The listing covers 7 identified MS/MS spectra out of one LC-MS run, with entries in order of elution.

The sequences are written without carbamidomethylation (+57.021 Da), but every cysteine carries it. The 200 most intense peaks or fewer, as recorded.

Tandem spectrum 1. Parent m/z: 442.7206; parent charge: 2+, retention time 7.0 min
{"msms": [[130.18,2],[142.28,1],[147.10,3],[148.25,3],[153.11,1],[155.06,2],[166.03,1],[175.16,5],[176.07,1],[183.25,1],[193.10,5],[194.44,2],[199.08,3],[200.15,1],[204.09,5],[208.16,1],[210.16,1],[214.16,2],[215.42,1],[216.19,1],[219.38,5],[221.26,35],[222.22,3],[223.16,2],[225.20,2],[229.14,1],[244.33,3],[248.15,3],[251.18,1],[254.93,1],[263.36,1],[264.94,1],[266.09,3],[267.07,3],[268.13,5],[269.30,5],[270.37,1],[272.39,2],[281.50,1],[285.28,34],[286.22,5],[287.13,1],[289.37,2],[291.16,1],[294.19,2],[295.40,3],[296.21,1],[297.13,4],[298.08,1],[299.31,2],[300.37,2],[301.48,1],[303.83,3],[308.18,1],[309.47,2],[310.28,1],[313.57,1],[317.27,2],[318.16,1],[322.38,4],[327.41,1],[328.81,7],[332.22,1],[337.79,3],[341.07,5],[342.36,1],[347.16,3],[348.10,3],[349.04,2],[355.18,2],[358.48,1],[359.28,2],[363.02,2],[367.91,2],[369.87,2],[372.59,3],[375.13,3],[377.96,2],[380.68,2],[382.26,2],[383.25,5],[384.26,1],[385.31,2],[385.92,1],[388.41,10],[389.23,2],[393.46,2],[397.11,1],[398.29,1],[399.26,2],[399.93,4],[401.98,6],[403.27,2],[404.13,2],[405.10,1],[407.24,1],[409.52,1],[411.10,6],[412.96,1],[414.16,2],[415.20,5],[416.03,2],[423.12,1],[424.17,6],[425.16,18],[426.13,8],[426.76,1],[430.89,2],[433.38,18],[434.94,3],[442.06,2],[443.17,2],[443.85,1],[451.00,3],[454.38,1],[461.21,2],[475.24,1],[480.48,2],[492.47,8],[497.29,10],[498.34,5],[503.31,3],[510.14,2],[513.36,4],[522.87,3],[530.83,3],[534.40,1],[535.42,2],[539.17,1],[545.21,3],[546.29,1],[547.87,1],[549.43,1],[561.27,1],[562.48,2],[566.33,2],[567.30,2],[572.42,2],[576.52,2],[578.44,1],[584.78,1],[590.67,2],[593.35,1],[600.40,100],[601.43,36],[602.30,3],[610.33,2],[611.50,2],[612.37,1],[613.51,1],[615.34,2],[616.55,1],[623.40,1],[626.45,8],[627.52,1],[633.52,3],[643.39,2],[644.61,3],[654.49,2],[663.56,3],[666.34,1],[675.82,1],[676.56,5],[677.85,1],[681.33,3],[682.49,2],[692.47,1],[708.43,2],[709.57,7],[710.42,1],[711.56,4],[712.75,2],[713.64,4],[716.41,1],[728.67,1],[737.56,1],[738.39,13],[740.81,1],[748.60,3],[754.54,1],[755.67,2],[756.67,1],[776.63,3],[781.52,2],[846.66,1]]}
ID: M[+15.9949]HPDLAGK - 95%
Fragment annotation: 147.10 is y(1); 388.41 is y(4); 503.31 is y(5); 600.40 is y(6); 285.28 is b(2); 382.26 is b(3); 497.29 is b(4); 681.33 is b(6); 738.39 is b(7); 389.23 is y(4) isotope; 601.43 is y(6) isotope; 682.49 is b(6) isotope

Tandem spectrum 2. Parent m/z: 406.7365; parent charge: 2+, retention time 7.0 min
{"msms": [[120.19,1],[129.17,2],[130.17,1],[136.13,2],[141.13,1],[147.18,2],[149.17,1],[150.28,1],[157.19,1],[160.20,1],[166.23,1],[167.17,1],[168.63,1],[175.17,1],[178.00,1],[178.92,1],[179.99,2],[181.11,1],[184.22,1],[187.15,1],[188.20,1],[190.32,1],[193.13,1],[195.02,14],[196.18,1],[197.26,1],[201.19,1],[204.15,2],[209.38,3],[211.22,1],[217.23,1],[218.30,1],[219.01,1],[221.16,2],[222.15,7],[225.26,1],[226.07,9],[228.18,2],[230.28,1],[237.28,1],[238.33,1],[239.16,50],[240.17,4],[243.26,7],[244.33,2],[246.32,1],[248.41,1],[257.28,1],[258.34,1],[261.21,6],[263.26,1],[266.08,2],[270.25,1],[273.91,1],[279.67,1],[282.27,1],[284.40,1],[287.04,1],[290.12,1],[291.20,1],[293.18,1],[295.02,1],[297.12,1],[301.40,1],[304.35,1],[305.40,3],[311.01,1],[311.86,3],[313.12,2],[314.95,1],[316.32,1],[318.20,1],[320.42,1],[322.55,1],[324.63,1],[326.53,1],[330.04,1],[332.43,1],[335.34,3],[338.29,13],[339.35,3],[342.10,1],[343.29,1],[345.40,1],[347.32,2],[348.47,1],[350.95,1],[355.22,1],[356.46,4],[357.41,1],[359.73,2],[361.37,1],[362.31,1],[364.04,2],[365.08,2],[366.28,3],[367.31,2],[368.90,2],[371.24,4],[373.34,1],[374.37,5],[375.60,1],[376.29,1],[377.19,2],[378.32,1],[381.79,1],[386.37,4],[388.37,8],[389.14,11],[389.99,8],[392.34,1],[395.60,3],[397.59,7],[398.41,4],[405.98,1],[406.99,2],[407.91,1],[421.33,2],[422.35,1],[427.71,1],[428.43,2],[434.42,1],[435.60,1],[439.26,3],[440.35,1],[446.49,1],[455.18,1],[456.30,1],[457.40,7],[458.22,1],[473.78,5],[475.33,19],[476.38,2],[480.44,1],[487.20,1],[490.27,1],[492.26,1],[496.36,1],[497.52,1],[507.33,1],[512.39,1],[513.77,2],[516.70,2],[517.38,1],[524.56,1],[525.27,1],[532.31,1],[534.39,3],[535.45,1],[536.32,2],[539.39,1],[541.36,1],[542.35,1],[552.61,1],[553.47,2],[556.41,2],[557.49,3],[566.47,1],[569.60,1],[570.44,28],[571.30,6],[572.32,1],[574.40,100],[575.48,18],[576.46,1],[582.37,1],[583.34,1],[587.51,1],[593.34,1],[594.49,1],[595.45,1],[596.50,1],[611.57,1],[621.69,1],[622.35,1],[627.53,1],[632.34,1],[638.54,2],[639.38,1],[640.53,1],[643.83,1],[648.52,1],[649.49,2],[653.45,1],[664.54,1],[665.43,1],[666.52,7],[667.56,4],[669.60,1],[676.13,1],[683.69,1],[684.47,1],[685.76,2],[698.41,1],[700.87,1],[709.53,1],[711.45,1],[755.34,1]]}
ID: THVTLNK - 99%
Fragment annotation: 261.21 is y(2); 374.37 is y(3); 475.33 is y(4); 574.40 is y(5); 239.16 is b(2); 338.29 is b(3); 439.26 is b(4); 666.52 is b(6); 129.17 is y(1)-H2O; 243.26 is y(2)-H2O; 457.40 is y(4)-H2O; 221.16 is b(2)-H2O; 534.39 is b(5)-H2O; 440.35 is b(4) isotope; 458.22 is y(4)-H2O isotope; 476.38 is y(4) isotope; 535.45 is b(5)-H2O isotope; 575.48 is y(5) isotope; 667.56 is b(6) isotope

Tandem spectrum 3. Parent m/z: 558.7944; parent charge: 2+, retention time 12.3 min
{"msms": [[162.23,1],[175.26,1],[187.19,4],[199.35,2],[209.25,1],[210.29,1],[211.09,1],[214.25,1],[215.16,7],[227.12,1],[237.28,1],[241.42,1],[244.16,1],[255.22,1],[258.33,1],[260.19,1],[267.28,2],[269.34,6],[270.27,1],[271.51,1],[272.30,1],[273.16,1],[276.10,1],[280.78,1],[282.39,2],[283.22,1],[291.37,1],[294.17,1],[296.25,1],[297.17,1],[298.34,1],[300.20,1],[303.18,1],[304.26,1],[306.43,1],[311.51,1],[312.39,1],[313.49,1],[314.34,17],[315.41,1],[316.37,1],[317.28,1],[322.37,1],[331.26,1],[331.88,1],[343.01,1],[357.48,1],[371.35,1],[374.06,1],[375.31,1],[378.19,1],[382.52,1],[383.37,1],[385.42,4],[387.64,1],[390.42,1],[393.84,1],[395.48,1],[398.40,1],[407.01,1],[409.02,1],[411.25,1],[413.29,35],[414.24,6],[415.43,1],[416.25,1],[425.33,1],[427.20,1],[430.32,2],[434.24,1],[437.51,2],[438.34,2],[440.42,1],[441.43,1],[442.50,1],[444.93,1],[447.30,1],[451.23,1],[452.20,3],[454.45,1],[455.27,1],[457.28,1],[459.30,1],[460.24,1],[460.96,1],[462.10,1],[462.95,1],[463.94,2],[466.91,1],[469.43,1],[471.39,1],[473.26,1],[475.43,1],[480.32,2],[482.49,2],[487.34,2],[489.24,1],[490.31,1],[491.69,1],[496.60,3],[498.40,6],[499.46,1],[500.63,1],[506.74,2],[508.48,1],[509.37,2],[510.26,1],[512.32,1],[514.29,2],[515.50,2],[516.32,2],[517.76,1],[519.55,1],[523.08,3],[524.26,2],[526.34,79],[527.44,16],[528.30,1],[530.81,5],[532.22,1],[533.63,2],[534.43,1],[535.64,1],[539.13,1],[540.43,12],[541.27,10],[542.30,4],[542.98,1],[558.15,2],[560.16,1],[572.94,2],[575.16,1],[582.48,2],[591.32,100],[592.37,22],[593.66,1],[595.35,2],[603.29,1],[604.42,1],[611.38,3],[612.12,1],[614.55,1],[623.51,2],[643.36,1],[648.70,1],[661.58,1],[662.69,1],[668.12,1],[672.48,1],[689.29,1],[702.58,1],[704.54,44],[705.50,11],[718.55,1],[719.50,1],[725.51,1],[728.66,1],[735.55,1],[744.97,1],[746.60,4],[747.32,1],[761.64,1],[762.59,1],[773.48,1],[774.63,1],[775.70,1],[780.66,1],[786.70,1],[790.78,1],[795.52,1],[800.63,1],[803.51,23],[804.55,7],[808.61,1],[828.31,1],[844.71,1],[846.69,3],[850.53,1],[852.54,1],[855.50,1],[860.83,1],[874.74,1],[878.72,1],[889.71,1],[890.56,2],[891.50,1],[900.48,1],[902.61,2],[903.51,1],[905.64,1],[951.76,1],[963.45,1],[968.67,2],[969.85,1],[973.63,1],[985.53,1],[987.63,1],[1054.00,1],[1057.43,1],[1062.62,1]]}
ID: DVVVIPGDM[+15.9949]R - 95%
Fragment annotation: 591.32 is y(5); 704.54 is y(6); 803.51 is y(7); 215.16 is b(2); 314.34 is b(3); 413.29 is b(4); 526.34 is b(5); 187.19 is a(2); 385.42 is a(4); 498.40 is a(5); 414.24 is b(4) isotope; 527.44 is b(5) isotope; 592.37 is y(5) isotope; 705.50 is y(6) isotope; 804.55 is y(7) isotope

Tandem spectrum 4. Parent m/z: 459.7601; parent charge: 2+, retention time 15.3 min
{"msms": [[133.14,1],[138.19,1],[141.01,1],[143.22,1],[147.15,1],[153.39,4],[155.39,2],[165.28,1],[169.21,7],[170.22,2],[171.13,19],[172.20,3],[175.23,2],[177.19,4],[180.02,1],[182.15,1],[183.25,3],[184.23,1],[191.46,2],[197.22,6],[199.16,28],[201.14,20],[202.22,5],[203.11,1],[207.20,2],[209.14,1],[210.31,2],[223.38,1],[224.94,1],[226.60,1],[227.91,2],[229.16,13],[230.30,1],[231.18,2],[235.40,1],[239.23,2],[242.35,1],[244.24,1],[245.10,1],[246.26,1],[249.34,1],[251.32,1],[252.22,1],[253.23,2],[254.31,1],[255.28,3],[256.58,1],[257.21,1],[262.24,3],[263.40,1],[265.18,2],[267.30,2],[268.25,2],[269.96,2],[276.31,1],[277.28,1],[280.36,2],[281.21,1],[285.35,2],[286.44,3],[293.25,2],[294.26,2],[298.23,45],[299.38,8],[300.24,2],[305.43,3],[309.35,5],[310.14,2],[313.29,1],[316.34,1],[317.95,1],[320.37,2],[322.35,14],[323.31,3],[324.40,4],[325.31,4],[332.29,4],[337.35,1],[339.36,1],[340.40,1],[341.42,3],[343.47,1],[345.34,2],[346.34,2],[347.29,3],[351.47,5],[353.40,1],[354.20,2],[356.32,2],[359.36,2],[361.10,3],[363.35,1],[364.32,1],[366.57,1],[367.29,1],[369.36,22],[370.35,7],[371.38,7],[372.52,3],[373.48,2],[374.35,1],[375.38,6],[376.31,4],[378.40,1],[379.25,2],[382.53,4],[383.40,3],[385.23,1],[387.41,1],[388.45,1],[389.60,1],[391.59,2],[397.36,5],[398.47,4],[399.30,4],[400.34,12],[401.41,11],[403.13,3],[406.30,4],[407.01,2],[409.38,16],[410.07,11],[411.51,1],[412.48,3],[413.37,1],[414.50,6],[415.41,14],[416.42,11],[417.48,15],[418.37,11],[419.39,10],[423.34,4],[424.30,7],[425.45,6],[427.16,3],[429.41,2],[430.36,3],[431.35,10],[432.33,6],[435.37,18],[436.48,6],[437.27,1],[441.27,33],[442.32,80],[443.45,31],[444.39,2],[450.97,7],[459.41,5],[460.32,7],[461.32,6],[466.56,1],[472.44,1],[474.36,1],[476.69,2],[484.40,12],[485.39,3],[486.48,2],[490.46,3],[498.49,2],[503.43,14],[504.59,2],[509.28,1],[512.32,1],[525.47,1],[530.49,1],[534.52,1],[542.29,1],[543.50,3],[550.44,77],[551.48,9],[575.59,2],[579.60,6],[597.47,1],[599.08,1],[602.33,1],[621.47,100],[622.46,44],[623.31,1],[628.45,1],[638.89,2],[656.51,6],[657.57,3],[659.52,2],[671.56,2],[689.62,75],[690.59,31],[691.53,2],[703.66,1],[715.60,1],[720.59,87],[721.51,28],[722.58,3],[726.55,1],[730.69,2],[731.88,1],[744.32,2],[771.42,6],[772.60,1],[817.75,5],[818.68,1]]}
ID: TPVADIFR - 90%
Fragment annotation: 322.35 is y(2); 435.37 is y(3); 550.44 is y(4); 621.47 is y(5); 720.59 is y(6); 409.38 is y(7)++; 199.16 is b(2); 298.23 is b(3); 369.36 is b(4); 484.40 is b(5); 417.48 is y(3)-H2O; 400.34 is y(7)-H2O++; 280.36 is b(3)-H2O; 171.13 is a(2); 370.35 is b(4) isotope; 436.48 is y(3) isotope; 485.39 is b(5) isotope; 551.48 is y(4) isotope; 622.46 is y(5) isotope; 721.51 is y(6) isotope

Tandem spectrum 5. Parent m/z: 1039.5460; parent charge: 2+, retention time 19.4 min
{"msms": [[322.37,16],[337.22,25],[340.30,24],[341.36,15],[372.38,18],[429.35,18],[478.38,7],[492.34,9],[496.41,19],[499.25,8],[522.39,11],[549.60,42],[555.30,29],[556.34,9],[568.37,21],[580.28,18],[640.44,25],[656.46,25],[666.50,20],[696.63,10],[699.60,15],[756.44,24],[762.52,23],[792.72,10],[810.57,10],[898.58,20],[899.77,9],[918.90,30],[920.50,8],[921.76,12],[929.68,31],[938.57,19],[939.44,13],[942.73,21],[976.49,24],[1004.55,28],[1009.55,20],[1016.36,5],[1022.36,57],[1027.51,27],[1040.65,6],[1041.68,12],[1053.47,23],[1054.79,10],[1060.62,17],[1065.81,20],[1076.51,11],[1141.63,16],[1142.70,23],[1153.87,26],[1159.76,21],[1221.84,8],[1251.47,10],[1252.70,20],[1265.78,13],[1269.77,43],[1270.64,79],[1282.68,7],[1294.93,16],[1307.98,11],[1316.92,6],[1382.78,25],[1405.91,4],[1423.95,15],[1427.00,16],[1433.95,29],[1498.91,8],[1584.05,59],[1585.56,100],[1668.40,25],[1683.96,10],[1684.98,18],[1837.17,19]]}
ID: KLPGVSNIELEELTCTFK - 99%
Fragment annotation: 555.30 is y(4); 656.46 is y(5); 898.58 is y(7); 1027.51 is y(8); 1269.77 is y(10); 1382.78 is y(11); 1584.05 is y(13); 1837.17 is y(16); 696.63 is b(7); 938.57 is b(9); 1683.96 is b(15); 1009.55 is y(8)-H2O; 1252.70 is y(10)-NH3; 322.37 is b(3)-NH3; 478.38 is b(5)-NH3; 920.50 is b(9)-H2O; 921.76 is b(9)-NH3; 1405.91 is b(13)-NH3; 792.72 is y(13)++ or b(8)-NH3; 556.34 is y(4) isotope; 899.77 is y(7) isotope; 939.44 is b(9) isotope

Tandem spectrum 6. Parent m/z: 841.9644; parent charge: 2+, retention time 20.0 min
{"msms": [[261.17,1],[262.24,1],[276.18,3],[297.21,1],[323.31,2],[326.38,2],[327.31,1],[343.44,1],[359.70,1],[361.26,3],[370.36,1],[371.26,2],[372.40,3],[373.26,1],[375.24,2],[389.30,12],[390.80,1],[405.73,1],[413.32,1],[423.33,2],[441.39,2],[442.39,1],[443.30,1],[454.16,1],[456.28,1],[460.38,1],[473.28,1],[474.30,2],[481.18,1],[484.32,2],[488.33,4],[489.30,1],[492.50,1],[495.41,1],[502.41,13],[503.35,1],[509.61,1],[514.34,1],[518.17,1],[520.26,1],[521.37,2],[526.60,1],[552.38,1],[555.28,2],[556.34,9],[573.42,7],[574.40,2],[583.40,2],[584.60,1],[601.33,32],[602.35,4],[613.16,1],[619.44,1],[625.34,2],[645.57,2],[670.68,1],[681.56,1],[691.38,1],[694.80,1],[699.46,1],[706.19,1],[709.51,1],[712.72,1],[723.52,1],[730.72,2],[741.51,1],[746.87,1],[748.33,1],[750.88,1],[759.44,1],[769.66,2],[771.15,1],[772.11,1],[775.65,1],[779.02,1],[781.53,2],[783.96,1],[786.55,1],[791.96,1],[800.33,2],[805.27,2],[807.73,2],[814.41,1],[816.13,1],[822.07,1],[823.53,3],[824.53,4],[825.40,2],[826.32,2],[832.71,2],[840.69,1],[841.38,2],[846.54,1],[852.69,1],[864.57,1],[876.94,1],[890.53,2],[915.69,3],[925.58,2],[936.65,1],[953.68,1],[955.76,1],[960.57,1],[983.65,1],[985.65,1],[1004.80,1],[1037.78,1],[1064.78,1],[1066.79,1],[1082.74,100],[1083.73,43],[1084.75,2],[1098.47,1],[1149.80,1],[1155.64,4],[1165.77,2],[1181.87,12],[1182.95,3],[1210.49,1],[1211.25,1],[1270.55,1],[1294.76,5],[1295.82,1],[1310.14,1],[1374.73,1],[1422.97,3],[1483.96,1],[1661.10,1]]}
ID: CDILVPAAIEQVINK - 99%
Fragment annotation: 1082.74 is y(10); 1181.87 is y(11); 1294.76 is y(12); 276.18 is b(2); 389.30 is b(3); 502.41 is b(4); 1422.97 is b(13); 484.32 is b(4)-H2O; 823.53 is b(8)-NH3; 361.26 is a(3); 474.30 is a(4); 573.42 is a(5); 601.33 is b(5) or y(5); 503.35 is b(4) isotope; 1083.73 is y(10) isotope; 1182.95 is y(11) isotope; 1295.82 is y(12) isotope

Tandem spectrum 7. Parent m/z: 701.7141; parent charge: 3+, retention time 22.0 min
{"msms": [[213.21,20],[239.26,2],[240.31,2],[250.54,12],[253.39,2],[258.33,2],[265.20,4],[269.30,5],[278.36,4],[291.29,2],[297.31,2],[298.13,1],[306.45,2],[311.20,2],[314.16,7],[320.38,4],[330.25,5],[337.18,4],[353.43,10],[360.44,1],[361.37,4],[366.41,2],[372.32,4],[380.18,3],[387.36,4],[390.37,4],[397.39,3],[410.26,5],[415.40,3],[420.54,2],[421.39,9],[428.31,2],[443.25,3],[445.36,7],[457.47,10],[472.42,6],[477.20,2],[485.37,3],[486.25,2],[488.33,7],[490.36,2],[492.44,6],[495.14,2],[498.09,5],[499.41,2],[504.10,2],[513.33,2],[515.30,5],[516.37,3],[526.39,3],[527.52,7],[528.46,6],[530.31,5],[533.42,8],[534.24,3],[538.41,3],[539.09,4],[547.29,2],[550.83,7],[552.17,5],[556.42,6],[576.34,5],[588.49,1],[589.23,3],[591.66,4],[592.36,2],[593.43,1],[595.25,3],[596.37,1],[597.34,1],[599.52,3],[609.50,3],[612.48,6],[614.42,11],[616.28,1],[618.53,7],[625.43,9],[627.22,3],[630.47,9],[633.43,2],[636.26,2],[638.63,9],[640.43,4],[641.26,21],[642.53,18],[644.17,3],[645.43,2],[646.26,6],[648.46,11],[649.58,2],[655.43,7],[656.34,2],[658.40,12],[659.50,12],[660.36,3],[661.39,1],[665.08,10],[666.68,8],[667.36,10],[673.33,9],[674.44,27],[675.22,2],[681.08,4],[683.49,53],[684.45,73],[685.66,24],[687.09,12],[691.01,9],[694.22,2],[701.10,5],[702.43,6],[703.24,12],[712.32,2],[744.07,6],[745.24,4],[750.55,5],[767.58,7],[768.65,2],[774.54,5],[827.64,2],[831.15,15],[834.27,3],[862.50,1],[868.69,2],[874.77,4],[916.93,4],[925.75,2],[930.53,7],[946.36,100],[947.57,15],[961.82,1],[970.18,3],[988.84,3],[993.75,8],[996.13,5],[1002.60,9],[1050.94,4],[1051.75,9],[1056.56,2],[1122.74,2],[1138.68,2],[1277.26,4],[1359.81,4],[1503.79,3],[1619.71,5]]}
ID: IVDDLFDLALEDKDILQK - 85%
Fragment annotation: 774.54 is y(13)++; 831.15 is y(14)++; 946.36 is y(16)++; 213.21 is b(2); 443.25 is b(4); 556.42 is b(5); 1002.60 is b(9); 1359.81 is b(12)

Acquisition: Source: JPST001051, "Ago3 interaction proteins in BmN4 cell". Source species: Bombyx mori. Sample details: strain: BmN4; material: cell lysate; extract: anti-Ago3 immunoprecipitate. Enzyme used for proteolysis: trypsin. Recorded with CID fragmentation (instrument: LTQ Orbitrap Velos). Fragments were measured at unit resolution, so match them within 0.5 m/z.